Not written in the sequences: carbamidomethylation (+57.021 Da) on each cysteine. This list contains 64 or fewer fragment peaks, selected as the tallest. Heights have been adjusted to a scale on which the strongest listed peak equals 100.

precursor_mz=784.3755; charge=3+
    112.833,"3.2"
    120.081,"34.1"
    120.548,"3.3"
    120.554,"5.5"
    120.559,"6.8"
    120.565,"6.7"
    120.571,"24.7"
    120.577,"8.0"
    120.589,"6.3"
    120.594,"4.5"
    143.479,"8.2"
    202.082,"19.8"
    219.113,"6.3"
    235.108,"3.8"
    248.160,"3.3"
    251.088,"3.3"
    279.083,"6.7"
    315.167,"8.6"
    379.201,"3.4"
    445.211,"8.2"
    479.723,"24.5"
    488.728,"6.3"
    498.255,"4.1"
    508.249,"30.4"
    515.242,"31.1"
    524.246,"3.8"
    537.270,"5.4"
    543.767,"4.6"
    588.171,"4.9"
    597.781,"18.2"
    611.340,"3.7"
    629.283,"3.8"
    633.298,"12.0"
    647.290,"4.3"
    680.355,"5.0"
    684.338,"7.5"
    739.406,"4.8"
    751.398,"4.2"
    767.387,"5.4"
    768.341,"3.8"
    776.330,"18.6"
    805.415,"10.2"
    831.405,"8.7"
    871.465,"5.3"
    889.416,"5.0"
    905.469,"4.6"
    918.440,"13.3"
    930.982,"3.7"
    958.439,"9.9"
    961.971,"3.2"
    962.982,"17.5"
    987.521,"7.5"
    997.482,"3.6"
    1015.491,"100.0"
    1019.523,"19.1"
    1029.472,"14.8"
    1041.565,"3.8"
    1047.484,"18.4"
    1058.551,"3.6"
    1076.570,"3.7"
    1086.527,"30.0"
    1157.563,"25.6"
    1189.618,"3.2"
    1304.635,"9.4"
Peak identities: 120.08 [Imm-F], 219.11 [int(AF)], 235.11 [int(SF)], 248.16 [y(2)], 251.09 [a(2)], 279.08 [b(2)], 379.20 [y(3)], 498.26 [int(PLSAE)], 508.25 [y(9)++], 537.27 [y(5)], 543.77 [y(10)++], 611.34 [int(PLSAEI)], 629.28 [b(6)-H2O], 647.29 [b(6)], 684.34 [y(6)], 776.33 [b(7)], 831.41 [y(7)], 889.42 [b(8)], 918.44 [y(8)], 958.44 [b(9)-H2O], 997.48 [y(9)-H2O], 1015.49 [y(9)], 1029.47 [b(10)-H2O], 1047.48 [b(10)], 1086.53 [y(10)], 1157.56 [y(11)], 1304.64 [y(12)]
ID: M(+15.99)MPLSAEISAFAAPSFFSAMTK (confidence 0.80); alternatively MM(+15.99)PLSAEISAFAAPSFFSAMTK (confidence 0.20)
Protein match: Condensin complex subunit 1 (dpy-28, Q9U2M1)
Location: 1152-1173
Observed mass: 2350.105 Da

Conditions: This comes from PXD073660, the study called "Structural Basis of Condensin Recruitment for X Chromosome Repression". organism=Caenorhabditis elegans. Conditions of this sample: treatment: BS3 cross-linking; dose: 0.5 mM BS3; extract: in-gel trypsin digest of cross-linked bands. Protein cleavage by trypsin. The instrument used was Orbitrap Ascend.